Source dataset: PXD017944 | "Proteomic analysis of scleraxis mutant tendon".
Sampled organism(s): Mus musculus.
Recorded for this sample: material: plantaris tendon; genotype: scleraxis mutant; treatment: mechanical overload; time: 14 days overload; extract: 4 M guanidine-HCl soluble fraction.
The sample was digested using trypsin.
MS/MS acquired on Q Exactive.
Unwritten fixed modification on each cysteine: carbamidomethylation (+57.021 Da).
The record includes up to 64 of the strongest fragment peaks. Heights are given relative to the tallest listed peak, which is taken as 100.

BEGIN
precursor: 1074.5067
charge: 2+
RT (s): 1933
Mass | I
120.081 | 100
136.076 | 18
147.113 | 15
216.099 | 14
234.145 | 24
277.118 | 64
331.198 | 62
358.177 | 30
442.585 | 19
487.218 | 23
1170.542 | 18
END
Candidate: [-17.0265]-QVFEYSQISQFEQGYPSK
Chance of being right: 0.90
Modifications: cyclisation to pyroglutamate on the N-terminus | Chemical formula: C99H138N22O32 | Precursor mass error: +6.6 ppm | Bonds covered: 6 of 17 | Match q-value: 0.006 | Measured neutral mass: 2146.999 Da | Residues the ladder does not order: Q1-F3, Y5-I8, S9-Y15
Peak identities: 120.081: F immonium, 277.118: int FE, 331.198: y3, 358.177: b3, 234.145: y2, 487.218: b4, 136.076: Y immonium, 1170.542: y10, 147.113: y1, 216.099: int SQ